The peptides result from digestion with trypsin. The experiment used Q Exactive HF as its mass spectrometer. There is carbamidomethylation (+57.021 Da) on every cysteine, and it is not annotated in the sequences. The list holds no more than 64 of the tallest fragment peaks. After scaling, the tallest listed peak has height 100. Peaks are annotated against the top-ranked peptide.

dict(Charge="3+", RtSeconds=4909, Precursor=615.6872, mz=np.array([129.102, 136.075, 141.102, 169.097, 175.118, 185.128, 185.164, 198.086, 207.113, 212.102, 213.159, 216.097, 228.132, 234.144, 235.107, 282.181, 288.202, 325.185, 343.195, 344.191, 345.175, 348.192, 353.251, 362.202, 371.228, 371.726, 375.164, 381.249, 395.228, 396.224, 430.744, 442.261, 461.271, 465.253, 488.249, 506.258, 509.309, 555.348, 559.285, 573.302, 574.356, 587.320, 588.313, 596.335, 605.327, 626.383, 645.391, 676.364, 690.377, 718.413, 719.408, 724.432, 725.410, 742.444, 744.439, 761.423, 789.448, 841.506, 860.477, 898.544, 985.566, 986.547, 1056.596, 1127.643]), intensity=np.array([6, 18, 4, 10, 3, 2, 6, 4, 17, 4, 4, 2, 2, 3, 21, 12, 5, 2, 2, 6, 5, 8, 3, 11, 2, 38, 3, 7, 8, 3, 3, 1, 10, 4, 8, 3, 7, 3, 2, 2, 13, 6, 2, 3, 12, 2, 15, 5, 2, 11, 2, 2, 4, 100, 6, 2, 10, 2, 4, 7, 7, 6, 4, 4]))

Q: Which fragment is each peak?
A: y2 +SK (234.144); y3 +Q (362.202); y4 +V (461.271); y5 +L (574.356); y6 +A (645.391); y7 +P (742.444); y7 2+ (371.726); y8 +V (841.506); y9 +G (898.544); y10 +S (985.566); y11 +A (1056.596); y12 +A (1127.643); b2 +YA (235.107); b3 +I (348.192); b6 +VSA (605.327); b7 +I (718.413); b8 +A (789.448); b9 +A (860.477); y1-H2O (129.102); y3-H2O (344.191); y3-NH3 (345.175); y7-H2O (724.432); y7-NH3 (725.410); b6-H2O (587.320); a2 (207.113); int(PA-CO) (141.102); int(PA) (169.097); int(AI) (185.128); int(IV-CO) (185.164); int(QS-H2O) (198.086); int(IV) (213.159); int(QS) (216.097); int(VQ) (228.132); int(PAL) (282.181); int(GVPA) (325.185); int(SAIA) (343.195); int(AIVS) (371.228); int(VPAL) (381.249); int(PALVQ) (509.309); int(PALVQS) (596.335); Imm-Y (136.075)

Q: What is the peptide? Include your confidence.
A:
1. YAIVSAIAASGVPALVQSK (confidence 0.99)

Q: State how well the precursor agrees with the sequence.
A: m/z (calc) = 615.6875; error = -0.5 ppm.